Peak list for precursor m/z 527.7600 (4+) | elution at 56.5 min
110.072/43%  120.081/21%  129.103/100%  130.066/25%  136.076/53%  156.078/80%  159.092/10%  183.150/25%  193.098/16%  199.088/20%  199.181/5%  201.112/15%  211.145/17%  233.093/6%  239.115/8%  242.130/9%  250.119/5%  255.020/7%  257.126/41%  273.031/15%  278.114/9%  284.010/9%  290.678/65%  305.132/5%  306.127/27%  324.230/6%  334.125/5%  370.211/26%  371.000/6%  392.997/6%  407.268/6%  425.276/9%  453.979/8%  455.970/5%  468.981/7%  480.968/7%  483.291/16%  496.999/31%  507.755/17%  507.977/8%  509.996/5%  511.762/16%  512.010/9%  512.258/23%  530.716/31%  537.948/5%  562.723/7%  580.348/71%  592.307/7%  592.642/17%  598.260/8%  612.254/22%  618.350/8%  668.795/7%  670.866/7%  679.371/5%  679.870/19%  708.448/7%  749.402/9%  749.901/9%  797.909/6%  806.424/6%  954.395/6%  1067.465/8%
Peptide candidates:
1) M[Oxidation]WYNFDHNYLKPLLTH, probability 0.99
Precursor mass error: +5.8 ppm
Share of listed intensity explained: 58%
Protein's organism: Homo sapiens
Observed mass: 2107.011 Da
Fragment ions: [(156.078, "y1"), (580.348, "y5"), (290.678, "y5++"), (136.076, "Imm-Y"), (110.072, "Imm-H"), (257.126, "y2"), (306.127, "a2"), (370.211, "y3"), (183.150, "internal PL-CO"), (512.258, "precursor-CH4SO++++ 13C2"), (120.081, "Imm-F"), (211.145, "internal PL"), (511.762, "precursor-CH4SO++++"), (483.291, "y4"), (159.092, "Imm-W"), (512.010, "precursor-CH4SO++++ 13C"), (425.276, "internal PLLT"), (749.901, "y12++ 13C"), (749.402, "y12++"), (278.114, "internal YN"), (618.350, "y10++"), (239.115, "y2-H2O"), (592.307, "y14+++"), (562.723, "b8++"), (708.448, "y6"), (324.230, "internal PLL"), (806.424, "y13++"), (797.909, "y13-NH3++"), (537.948, "y13+++"), (334.125, "b2"), (250.119, "internal YN-CO")]

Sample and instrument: The origin of the sample is Homo sapiens. The data were collected using HCD fragmentation.